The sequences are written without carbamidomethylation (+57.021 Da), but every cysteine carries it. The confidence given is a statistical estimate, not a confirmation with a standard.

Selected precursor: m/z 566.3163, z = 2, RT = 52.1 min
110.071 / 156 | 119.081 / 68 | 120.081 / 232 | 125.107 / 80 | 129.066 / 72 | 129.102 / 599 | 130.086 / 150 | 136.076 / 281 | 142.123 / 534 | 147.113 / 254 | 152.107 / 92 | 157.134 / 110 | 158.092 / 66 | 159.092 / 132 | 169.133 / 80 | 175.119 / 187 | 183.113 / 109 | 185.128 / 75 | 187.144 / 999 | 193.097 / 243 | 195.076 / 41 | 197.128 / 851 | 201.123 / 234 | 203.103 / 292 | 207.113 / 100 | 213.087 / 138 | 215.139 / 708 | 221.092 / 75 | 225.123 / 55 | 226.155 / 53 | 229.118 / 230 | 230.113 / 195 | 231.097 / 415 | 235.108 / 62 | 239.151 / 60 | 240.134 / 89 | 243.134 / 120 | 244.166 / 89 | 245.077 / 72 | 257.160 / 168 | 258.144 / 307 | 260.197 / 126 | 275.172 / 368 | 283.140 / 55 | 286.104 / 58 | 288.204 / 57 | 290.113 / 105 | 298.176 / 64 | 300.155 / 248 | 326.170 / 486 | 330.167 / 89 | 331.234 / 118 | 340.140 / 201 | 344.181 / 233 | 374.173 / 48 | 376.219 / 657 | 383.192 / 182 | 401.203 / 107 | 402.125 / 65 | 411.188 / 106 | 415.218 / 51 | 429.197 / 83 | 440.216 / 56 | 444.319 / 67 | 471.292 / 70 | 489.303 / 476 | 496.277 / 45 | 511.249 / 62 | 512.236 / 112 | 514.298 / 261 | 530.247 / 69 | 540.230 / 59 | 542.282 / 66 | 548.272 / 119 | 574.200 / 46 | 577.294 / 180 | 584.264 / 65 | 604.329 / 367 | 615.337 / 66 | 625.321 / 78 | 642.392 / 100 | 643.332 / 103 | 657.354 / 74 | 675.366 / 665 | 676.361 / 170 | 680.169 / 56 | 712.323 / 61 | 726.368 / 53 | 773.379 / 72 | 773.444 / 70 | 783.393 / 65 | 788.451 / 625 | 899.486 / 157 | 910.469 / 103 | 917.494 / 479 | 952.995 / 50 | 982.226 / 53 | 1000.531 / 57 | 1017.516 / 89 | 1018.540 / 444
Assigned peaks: y1-H2O+ 129.10 | y1-NH3+ 130.09 | y1+ 147.11 | int. IA-CO 157.13 | int. IA 185.13 | a2+ 187.14 | b2-H2O+ 197.13 | int. DL-CO 201.12 | int. TE-CO 203.10 | int. TE-H2O 213.09 | b2+ 215.14 | int. EI-H2O 225.12 | int. DL 229.12 | int. TQ 230.11 | int. TE 231.10 | int. EI 243.13 | y2-H2O+ 257.16 | y2-NH3+ 258.14 | y2+ 275.17 | int. IAD 300.16 | b3-H2O+ 326.17 | int. DLT 330.17 | b3+ 344.18 | y3+ 376.22 | int. ADLT 401.20 | int. TEIA 415.22 | int. EIAD 429.20 | y4-H2O+ 471.29 | y4+ 489.30 | y5+ 604.33 | a6+ 615.34 | b6-H2O+ 625.32 | b6+ 643.33 | y6-H2O+ 657.35 | y6+ 675.37 | y7+ 788.45 | y8-H2O+ 899.49 | y8+ 917.49 | y9-H2O+ 1000.53 | y9+ 1018.54
Putative IDs:
* ITEIADLTQK | 99%
Modifications: none
Calculated monoisotopic mass: 1130.6183 Da
Bonds covered: 9 of 9

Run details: The biological material was derived from Homo sapiens. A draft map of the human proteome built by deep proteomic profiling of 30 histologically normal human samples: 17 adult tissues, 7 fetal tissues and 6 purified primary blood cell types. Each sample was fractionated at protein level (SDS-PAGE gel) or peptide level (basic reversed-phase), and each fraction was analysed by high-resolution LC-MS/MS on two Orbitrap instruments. Sample conditions: clinical group: histologically normal; time: adult; material: heart; extract: basic reversed-phase peptide fractionation; method: basic reversed-phase fractionation, LTQ Orbitrap Elite; fraction: 06. The data were collected using HCD fragmentation.